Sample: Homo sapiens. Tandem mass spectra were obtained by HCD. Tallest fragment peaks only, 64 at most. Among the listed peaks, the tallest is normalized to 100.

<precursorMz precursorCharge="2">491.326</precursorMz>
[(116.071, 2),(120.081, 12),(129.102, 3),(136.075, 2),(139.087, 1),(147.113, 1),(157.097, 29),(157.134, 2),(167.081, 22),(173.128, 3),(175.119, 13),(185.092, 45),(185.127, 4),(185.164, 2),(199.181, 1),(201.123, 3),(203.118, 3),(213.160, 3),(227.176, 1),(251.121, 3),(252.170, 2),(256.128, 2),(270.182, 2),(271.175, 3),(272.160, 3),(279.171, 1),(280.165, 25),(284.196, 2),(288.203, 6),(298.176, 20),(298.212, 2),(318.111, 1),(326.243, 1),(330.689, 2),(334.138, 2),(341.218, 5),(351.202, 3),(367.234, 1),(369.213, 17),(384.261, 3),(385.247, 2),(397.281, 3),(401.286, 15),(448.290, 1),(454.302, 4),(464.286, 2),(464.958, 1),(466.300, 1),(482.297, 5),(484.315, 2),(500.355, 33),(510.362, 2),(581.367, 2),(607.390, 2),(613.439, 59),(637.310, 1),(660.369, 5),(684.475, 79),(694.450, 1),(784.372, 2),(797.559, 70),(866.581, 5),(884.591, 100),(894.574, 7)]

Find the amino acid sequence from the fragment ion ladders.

The precursor ion (m/z 491.326, charge 2+) has a neutral mass of 980.637 Da.

y series, read from the C-terminus, starting from water plus a proton (19.018):
y1 175.119: +156.101 = R
y2 288.203: +113.084 = L/I
y3 401.286: +113.083 = L/I
y4 500.355: +99.069 = V
y5 613.439: +113.084 = L/I
y6 684.475: +71.036 = A
y7 797.559: +113.084 = L/I
y8 884.591: +87.032 = S
Final y -> MH+: 97.05 = P

b series (read from the N-terminus; start 1.007, a proton):
b2 185.092: +184.085 = maybe P + S; order not shown
b3 298.176: +113.084 = L/I
b4 369.213: +71.037 = A
b5 482.297: +113.084 = L/I
b6 581.367: +99.070 = V
b7 694.450: +113.083 = L/I
The whole peptide (MH+ - H2O) lies 269.18 above the last b ion, matching maybe L/I + R; order not shown

The spectrum matches PSLALVLLR, whose calculated mass is 980.638 Da. The ladders do not distinguish L from I.

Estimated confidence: 99%
Assigned peaks:
- y8, 884.59
- y6, 684.48
- y7, 797.56
- y5, 613.44
- b2, 185.09
- y4, 500.36
- a2, 157.10
- b3-H2O, 280.17
- b2-H2O, 167.08
- b3, 298.18
- b4, 369.21
- y3, 401.29
- y1, 175.12
- y2, 288.20
- a4, 341.22
- y8-H2O, 866.58
- b5, 482.30
- a5, 454.30
- int LA, 185.13
- b4-H2O, 351.20
- y2-NH3, 271.18
- y3-NH3, 384.26
- int SL-CO, 173.13
- int SLA, 272.16
- int LALV, 397.28
- int SL, 201.12
- int LV, 213.16
- b5-H2O, 464.29
- int ALV, 284.20
- int LV-CO, 185.16
- int LA-CO, 157.13
- int SLAL, 385.25
- a3, 270.18
- b6, 581.37
- int LAL, 298.21
- int LL, 227.18
- int LVL, 326.24
- int LL-CO, 199.18
- b7, 694.45